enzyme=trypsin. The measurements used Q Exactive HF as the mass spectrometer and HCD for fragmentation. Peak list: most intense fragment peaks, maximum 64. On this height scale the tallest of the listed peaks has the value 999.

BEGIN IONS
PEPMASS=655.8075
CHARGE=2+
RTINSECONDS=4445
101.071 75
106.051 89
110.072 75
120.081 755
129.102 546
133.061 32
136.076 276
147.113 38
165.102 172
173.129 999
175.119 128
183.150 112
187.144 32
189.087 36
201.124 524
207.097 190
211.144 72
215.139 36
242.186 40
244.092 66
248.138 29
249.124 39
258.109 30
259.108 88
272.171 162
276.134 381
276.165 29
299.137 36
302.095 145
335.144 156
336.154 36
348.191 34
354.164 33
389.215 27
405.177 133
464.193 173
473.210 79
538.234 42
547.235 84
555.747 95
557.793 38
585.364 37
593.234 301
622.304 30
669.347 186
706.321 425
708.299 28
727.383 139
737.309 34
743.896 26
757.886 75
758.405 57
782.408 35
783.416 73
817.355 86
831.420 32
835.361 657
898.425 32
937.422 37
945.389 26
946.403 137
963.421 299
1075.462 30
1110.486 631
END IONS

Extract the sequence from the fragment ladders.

The precursor, m/z 655.8075 with charge state 2+, has neutral mass 1309.600 Da.

y ions, from the C-terminus, starting at water plus a proton (19.018):
y1 175.119: +156.101 = R
y3 464.193: +289.074 = maybe C(+57.02) + E; order not shown
y4 593.234: +129.041 = E
y5 706.321: +113.087 = L/I
y6 835.361: +129.040 = E
y7 963.421: +128.060 = Q
y8 1110.486: +147.065 = F
Subtracting the last y ion from MH+: 200.12 = maybe L/I + S, or T + V; order not shown

Stepping through the b ions from the N-terminus, beginning from a proton (1.007):
b2 201.124: +200.117 = maybe L/I + S, or T + V; order not shown
b3 348.191: +147.067 = F

What the steps support is [gap 200.117]FQELE[gap 289.074]R; they leave the rest open. Each L may be isoleucine.

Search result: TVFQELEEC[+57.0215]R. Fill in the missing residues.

200.117 = TV (calculated 200.116)
289.074 = EC[+57.0215] (calculated 289.073)
Calculated mass 1309.597 Da; observed 1309.600 Da.

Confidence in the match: 99%
Fragment assignments:
- 175.119: y1
- 464.193: y3
- 593.234: y4
- 706.321: y5
- 835.361: y6
- 963.421: y7
- 1110.486: y8
- 555.747: y8^2
- 201.124: b2
- 348.191: b3
- 817.355: y6-18
- 473.210: y7-18^2
- 547.235: y8-17^2
- 173.129: a2
- 248.138: int FQ-28
- 258.109: int QE
- 276.134: int FQ
- 405.177: int FQE
- 101.071: immonium Q
- 120.081: immonium F